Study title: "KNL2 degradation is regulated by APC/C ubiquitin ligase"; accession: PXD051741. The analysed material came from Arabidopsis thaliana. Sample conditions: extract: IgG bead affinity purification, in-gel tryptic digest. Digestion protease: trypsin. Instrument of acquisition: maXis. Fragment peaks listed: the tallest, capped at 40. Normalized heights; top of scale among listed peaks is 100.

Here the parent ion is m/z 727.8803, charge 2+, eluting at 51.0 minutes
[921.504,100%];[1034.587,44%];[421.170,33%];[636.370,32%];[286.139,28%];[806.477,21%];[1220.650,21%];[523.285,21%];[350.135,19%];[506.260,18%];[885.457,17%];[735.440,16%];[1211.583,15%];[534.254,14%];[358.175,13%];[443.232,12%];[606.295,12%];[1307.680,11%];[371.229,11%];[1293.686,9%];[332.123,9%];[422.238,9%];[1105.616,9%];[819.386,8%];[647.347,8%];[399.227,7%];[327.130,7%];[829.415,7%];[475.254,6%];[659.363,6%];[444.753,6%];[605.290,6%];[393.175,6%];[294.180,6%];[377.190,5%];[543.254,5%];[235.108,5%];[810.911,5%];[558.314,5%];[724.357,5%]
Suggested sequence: FSDAIDAVITQFK
ID confidence: very high
Next best: none close
Modifications: none
Chemical formula: C67H103N15O21
Precursor mass error: +0.5 ppm
Backbone bonds with an ion: 11 of 12
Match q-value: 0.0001
Measured neutral mass: 1453.746 Da
Peak annotations:
[921.504,100%] y8;[1034.587,44%] y9;[421.170,33%] b4;[636.370,32%] y5;[286.139,28%] none;[806.477,21%] y7;[1220.650,21%] y11;[523.285,21%] y4;[350.135,19%] b3;[506.260,18%] y4-NH3;[885.457,17%] none;[735.440,16%] y6;[1211.583,15%] none;[534.254,14%] b5;[358.175,13%] none;[443.232,12%] none;[606.295,12%] none;[1307.680,11%] y12;[371.229,11%] none;[1293.686,9%] none;[332.123,9%] b3-H2O;[422.238,9%] y3;[1105.616,9%] y10;[819.386,8%] b8;[647.347,8%] none;[399.227,7%] none;[327.130,7%] none;[829.415,7%] none;[475.254,6%] none;[659.363,6%] none;[444.753,6%] none;[605.290,6%] none;[393.175,6%] a4;[294.180,6%] y2;[377.190,5%] none;[543.254,5%] none;[235.108,5%] b2;[810.911,5%] none;[558.314,5%] none;[724.357,5%] none
Likely co-fragmented peptide: GLDIPNVDLVIHYELPNDPETFVHR, 4+, precursor 726.37. Ions: b3 (286.14), y4 (558.31), y5 (659.36), y7 (885.46), y10 (1211.58)